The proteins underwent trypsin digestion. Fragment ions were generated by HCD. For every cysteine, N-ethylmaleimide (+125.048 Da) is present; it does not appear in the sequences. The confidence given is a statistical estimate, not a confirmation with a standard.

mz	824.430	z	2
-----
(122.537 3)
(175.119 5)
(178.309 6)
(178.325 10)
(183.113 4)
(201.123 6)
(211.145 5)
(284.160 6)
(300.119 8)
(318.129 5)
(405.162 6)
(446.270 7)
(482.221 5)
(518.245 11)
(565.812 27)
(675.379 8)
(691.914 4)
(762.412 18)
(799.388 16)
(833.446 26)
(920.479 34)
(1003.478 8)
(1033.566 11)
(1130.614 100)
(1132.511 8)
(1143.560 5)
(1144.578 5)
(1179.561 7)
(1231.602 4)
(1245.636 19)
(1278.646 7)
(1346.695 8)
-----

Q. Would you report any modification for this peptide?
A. No modifications to list.

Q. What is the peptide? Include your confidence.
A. LSTTDPLSASSAASAIR
Certainty: 0.99
Not ruled out: none close

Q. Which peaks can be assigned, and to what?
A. 175.119 y1; 183.113 b2-H2O; 201.123 b2; 211.145 internal-PL; 284.160 b3-H2O; 300.119 internal-TTD-H2O; 318.129 internal-TTD; 405.162 internal-STTD; 446.270 y4; 518.245 b5; 565.812 y12²⁺; 675.379 y7; 762.412 y8; 833.446 y9; 920.479 y10; 1033.566 y11; 1130.614 y12; 1245.636 y13; 1346.695 y14

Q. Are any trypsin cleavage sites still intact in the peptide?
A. None present.

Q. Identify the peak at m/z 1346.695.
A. m/z 1346.695: y14, the last 14 residues (TDPLSASSAASAIR), charge 1+.

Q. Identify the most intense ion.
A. At m/z 1130.614: y12, corresponding to the last 12 residues (PLSASSAASAIR), charge 1+.

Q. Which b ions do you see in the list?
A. b2 and b5.